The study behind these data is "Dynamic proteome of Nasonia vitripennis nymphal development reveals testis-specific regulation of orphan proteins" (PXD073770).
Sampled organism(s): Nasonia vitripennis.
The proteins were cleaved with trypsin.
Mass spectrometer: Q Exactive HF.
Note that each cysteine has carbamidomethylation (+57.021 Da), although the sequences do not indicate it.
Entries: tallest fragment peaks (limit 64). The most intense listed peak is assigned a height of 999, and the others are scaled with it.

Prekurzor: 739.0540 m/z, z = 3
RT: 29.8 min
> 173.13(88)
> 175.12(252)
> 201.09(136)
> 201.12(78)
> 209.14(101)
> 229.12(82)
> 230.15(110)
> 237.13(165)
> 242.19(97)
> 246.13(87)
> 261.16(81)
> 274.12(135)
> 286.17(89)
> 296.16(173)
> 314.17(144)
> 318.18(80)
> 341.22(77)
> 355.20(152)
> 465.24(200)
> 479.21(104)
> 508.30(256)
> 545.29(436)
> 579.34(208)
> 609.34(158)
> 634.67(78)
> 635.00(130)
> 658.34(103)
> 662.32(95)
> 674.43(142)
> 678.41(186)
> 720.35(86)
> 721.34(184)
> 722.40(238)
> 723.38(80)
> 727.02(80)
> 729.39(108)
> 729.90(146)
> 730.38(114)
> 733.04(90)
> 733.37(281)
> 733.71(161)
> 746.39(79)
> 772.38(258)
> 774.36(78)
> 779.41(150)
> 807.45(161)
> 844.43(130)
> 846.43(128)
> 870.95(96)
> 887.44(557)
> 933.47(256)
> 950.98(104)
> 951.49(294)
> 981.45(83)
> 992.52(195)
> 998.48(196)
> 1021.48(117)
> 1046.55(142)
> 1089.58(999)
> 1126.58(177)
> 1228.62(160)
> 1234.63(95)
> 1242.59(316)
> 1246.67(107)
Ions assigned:
- 173.13: internal SL-CO
- 175.12: y1
- 201.09: b2
- 201.12: internal SL
- 209.14: internal VH-CO
- 229.12: internal EV
- 237.13: internal VH
- 242.19: internal LK
- 286.17: a3
- 296.16: b3-H2O
- 314.17: b3
- 355.20: internal PEK
- 508.30: y4
- 545.29: y10++
- 579.34: y5
- 609.34: y11++
- 634.67: y17+++
- 635.00: y17+++ isotope
- 658.34: b6
- 678.41: y6
- 722.40: y13++
- 733.04: precursor-H2O+++
- 733.37: precursor-NH3+++
- 772.38: b7
- 779.41: y14++
- 807.45: y7
- 887.44: y16++
- 951.49: y17++
- 981.45: b9-NH3
- 992.52: y9
- 998.48: b9
- 1089.58: y10
- 1126.58: b10
Best hit: (+42.01)-ASLKSENPEKPGQEVAPVHR
Est. probability: 99%
Alternatives: none in contention
Modifications: acetylation on the N-terminus | Formula: C95H155N29O32 | Precursor mass error: +0.4 ppm | Matched intensity: 64% | Cleavages seen: 13 of 19 | Protein match: Small ribosomal subunit protein uS10 (100115087, A0A7M7G722) | Species: Nasonia vitripennis | Precursor neutral mass: 2214.140 Da | Residues whose order the peaks leave open: A1-S2, S5-E6, P8-E9, G12-Q13, P17-H19